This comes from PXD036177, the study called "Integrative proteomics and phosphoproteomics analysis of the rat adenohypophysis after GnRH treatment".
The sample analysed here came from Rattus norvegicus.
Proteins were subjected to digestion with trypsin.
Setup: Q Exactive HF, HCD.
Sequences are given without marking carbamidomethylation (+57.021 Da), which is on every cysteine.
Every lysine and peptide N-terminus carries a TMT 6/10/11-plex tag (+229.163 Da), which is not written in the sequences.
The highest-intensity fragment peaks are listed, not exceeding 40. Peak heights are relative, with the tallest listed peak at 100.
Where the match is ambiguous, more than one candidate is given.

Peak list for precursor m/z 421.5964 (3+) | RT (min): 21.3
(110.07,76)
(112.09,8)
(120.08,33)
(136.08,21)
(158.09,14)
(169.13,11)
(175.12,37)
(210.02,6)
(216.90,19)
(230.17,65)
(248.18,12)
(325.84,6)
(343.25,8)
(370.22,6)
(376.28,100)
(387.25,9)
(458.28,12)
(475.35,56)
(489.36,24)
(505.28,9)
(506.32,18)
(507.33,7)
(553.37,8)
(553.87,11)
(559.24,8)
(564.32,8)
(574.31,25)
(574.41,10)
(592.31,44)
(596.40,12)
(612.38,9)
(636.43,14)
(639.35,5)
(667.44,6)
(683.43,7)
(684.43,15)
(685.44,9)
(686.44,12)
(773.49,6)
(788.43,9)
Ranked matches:
  TSSSPVVK, near certain
Formula: C50[13C]8H101N11[15N]2O17 | Calculated monoisotopic mass: 1261.7647 Da | Backbone bonds with an ion: 5 of 7 | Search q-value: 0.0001 | Precursor neutral mass: 1261.767 Da | Order not shown by the fragments: T1-S3
Matched peaks: 230.17 (intact tag), 376.28 (y1), 475.35 (y2), 505.28 (b3), 564.32 (a4), 574.31 (b4-H2O), 574.41 (y3), 592.31 (b4), 788.43 (b6)